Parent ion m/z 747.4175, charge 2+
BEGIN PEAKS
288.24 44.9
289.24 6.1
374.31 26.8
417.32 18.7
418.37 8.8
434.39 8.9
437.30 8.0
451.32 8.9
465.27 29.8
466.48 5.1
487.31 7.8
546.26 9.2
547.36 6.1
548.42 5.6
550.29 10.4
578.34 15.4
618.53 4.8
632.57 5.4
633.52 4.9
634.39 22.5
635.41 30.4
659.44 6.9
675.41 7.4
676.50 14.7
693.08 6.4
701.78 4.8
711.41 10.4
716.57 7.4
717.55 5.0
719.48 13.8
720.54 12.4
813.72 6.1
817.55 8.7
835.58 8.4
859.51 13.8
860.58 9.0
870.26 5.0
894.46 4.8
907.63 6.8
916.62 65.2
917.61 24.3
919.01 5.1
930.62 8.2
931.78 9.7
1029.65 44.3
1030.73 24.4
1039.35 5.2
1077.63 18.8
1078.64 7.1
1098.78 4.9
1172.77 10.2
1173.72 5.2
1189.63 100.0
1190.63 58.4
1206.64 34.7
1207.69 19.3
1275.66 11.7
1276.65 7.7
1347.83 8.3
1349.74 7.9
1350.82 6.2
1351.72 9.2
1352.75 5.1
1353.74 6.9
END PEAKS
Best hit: [+304.2054]-C[+57.0215]LGISLEELR, almost certain, 99%
Explained intensity: 48%
Backbone bonds with an ion: 7 of 9
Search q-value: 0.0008
Observed mass: 1492.820 Da
Order not fixed by the main ion series: I4-S5, L9-R10
Annotation: {"y8+": 916.62, "y2+": 288.24, "y9+": 1029.65, "b8+": 1206.64, "b3+": 635.41, "b1+": 465.27, "y9+ isotope": 1030.73, "y8+ isotope": 917.61, "b8+ isotope": 1207.69, "b7+": 1077.63, "y3+": 417.32, "b2+": 578.34, "y7+": 859.51, "a2+": 550.29, "y4+": 546.26, "y7+ isotope": 860.58, "b5-H2O+": 817.55, "b5+": 835.58, "b6-H2O+": 930.62, "a1+": 437.30, "b7+ isotope": 1078.64, "y5+": 659.44}

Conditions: The sample under study is from Rattus rattus. Conditions of this sample: material: INS-1E insulinoma cells; strain: INS-1E. The protein sample was treated with trypsin for digestion. MS instrument: LTQ Orbitrap Velos | fragmentation: CID. Expect fragment mass errors of up to 0.5 m/z.